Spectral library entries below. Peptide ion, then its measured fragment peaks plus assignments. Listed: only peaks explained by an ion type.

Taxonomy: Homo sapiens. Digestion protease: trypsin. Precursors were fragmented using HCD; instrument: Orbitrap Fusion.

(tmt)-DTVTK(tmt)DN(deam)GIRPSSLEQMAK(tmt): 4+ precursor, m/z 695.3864
230.170; 30 intact tag | 345.197; 11 b1 | 376.276; 33 y1 | 447.313; 30 y2 | 520.631; 12 b10 3+ | 559.827; 38 b6 2+ | 578.354; 23 y3 | 617.340; 100 b7 2+ |
645.850; 6 b8 2+ | 688.387; 6 y10 2+ | 689.386; 8 y4-NH3 | 690.885; 28 p-H2O 4+ | 691.135; 31 p-NH3 4+ | 691.385; 29 p-NH3 4+ iso1 | 702.389; 7 b9 2+ | 706.411; 21 y4 |
734.396; 36 b16 3+ | 773.436; 96 y12 2+ | 778.080; 12 b17 3+ | 812.119; 18 y18 3+ | 822.438; 9 y13-NH3 2+ | 830.950; 35 y13 2+ | 1037.063; 7 b15 2+ | 1101.097; 6 b16 2+ |
1219.656; 8 y9 | 1233.669; 11 b7
Certainty: very high

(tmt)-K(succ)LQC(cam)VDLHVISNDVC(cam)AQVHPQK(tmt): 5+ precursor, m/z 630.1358
101.071; 7 imm. Q | 110.071; 36 imm. H | 133.043; 14 imm. C(cam) | 209.139; 6 int. HV-CO | 230.170; 17 intact tag | 237.134; 8 int. HV | 350.217; 11 b3 2+ | 360.134; 21 int. C(cam)AQ |
369.726; 17 y4 2+ | 376.275; 40 y1 | 458.283; 12 b1 | 459.203; 9 int. VC(cam)AQ | 465.245; 7 int. VDLH | 504.335; 12 y2 | 518.809; 33 y7 2+ | 571.365; 13 b2 |
598.824; 92 y8 2+ | 601.387; 100 y3 | 648.355; 16 y9 2+ | 662.350; 46 b8 2+ | 699.425; 11 b3 | 711.887; 26 b9 2+ | 712.387; 27 b9 2+ iso1 | 720.439; 7 y4-H2O |
738.448; 16 y4 | 768.430; 20 b10 2+ | 802.937; 8 b11-H2O 2+ | 859.455; 7 b4 | 917.963; 7 b13-NH3 2+ | 926.477; 40 b13 2+ | 1073.551; 24 b6 | 1186.635; 28 b7
Certainty: high

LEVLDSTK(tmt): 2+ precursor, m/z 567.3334
102.055; 2 imm. E | 185.165; 14 int. VL-CO | 201.123; 5 int. EV-CO | 213.160; 7 int. VL | 215.139; 33 a2 | 229.118; 7 int. EV | 230.170; 12 intact tag | 243.134; 100 b2 |
314.207; 1 a3 | 316.150; 1 int. LDS | 324.191; 2 b3-H2O | 328.186; 5 int. VLD | 342.202; 28 b3 | 376.276; 26 y1 | 387.732; 1 y5-H2O 2+ | 457.229; 1 int. EVLD |
477.323; 21 y2 | 546.345; 2 y3-H2O | 564.356; 59 y3 | 661.372; 8 y4-H2O | 679.383; 100 y4 | 774.456; 4 y5-H2O | 792.467; 62 y5 | 873.525; 2 y6-H2O |
891.536; 24 y6 | 1002.561; 1 y7-H2O | 1020.579; 2 y7
Certainty: very high

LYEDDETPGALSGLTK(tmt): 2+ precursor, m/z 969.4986
136.076; 7 imm. Y | 226.119; 5 int. PGA | 230.170; 4 intact tag | 231.061; 1 int. DD | 245.077; 3 int. ED | 249.160; 13 a2 | 265.118; 1 int. YE-CO | 277.155; 8 b2 |
293.113; 4 int. YE | 328.114; 3 int. DET-H2O | 339.202; 3 int. PGAL | 342.093; 4 int. EDD-H2O | 346.124; 3 int. DET | 360.104; 5 int. EDD | 376.276; 9 y1 | 406.197; 2 b3 |
408.140; 4 int. YED | 461.151; 3 int. DDET | 477.323; 13 y2 | 489.147; 2 int. EDDE | 521.224; 2 b4 | 523.167; 4 int. YEDD | 536.832; 6 y9 2+ | 587.359; 1 y10 2+ |
590.407; 5 y3 | 636.251; 3 b5 | 647.429; 16 y4 | 734.462; 29 y5 | 737.300; 2 a6 | 765.295; 1 b6 | 847.546; 19 y6 | 848.334; 2 b7-H2O |
866.344; 2 b7 | 918.585; 6 y7 | 975.604; 10 y8 | 1054.646; 5 y9-H2O | 1072.656; 100 y9 | 1155.694; 1 y10-H2O | 1173.704; 13 y10 | 1302.748; 3 y11 |
1417.773; 3 y12 | 1532.799; 2 y13
Certainty: very high

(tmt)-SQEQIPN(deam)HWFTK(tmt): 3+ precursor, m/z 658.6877
110.071; 48 imm. H | 159.092; 14 imm. W | 213.087; 4 int. PN(deam) | 230.170; 18 intact tag | 296.150; 5 int. HW-CO | 324.145; 5 int. HW | 350.146; 13 int. PN(deam)H | 376.276; 25 y1 |
445.260; 8 b2 | 474.269; 14 y5 2+ | 477.323; 45 y2 | 536.225; 4 int. PN(deam)HW | 571.303; 4 y7-H2O 2+ | 574.304; 25 b3 | 580.310; 15 y7 2+ | 582.797; 32 b8 2+ |
624.392; 100 y3 | 652.685; 15 p-H2O 3+ | 674.369; 11 a4 | 675.837; 9 b9 2+ | 702.363; 73 b4 | 749.370; 6 b10 2+ | 787.452; 20 a5 | 810.472; 71 y4 |
815.447; 79 b5 | 947.532; 8 y5 | 1027.526; 58 b7 | 1062.556; 7 y6 | 1141.600; 4 y7-H2O | 1159.617; 32 y7 | 1164.588; 9 b8
Certainty: very high